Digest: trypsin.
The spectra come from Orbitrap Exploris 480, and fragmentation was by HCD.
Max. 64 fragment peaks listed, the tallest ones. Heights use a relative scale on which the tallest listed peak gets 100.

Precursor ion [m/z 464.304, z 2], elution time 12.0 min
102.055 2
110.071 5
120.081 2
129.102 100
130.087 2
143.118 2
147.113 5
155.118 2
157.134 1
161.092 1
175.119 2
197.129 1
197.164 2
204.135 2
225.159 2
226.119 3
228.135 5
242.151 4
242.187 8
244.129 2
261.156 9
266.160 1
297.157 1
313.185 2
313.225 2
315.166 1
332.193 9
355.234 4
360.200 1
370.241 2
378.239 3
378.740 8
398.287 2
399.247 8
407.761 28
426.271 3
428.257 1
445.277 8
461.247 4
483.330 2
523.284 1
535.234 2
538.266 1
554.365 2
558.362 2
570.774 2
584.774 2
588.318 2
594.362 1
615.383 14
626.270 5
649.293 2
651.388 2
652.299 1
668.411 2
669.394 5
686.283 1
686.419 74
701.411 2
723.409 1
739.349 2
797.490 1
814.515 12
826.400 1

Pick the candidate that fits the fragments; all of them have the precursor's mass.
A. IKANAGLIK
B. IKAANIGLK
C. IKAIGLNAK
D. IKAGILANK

The answer is IKAGILANK, option D. Number of matched b and y ions: 8 for A, 8 for B, 10 for C and 13 for D.

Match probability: 0.99
Matched peaks: 129.102 is y1-18, 130.087 is y1-17, 147.113 is y1, 225.159 is b2-17, 242.151 is int(AGI), 242.187 is b2, 244.129 is y2-17, 261.156 is y2, 313.225 is b3, 315.166 is y3-17, 332.193 is y3, 355.234 is int(AGIL), 370.241 is b4, 399.247 is y8-17^2, 407.761 is y8^2, 445.277 is y4, 483.330 is b5, 558.362 is y5, 615.383 is y6, 669.394 is y7-17, 686.419 is y7, 797.490 is y8-17, 814.515 is y8